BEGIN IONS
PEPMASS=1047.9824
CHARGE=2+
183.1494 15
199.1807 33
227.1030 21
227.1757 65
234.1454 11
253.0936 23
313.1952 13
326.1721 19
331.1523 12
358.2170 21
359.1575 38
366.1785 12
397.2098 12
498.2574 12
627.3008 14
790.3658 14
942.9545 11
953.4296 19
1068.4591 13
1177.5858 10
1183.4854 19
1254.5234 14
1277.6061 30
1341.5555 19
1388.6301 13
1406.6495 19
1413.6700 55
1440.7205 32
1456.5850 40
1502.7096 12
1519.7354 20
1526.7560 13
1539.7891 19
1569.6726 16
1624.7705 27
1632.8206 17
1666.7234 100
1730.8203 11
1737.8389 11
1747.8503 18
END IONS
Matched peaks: y14 at 1666.72, b2 at 227.18, y12 at 1456.59, a2 at 199.18, b3 at 358.22, y7 at 953.43, y11 at 1341.56, y9 at 1183.49, internal PLD at 326.17, y13 at 1569.67, y6 at 790.37, y10 at 1254.52, y5 at 627.30, y8 at 1068.46, y4 at 498.26, y3 at 397.21, y2 at 234.15
Matches:
- LLMAPLDSADDYYETYSK 99%
Monoisotopic mass: 2093.9503 Da
Error: -0.0 ppm
Explained intensity: 49%
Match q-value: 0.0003
Source protein: Vacuolar protein sorting-associated protein 53 (VPS53, P47061)
Protein positions: 675-692
Organism: Saccharomyces cerevisiae
Order not fixed by the main ion series: S17-K18

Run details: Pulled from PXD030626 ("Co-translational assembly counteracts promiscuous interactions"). The sample analysed here came from Saccharomyces cerevisiae. Sample details: material: affinity pull-down eluate. Proteins were digested with trypsin. Note that the instrument was Orbitrap Fusion Lumos. Multiply charged fragments may be listed at their singly charged m/z, since the data were charge-deconvoluted.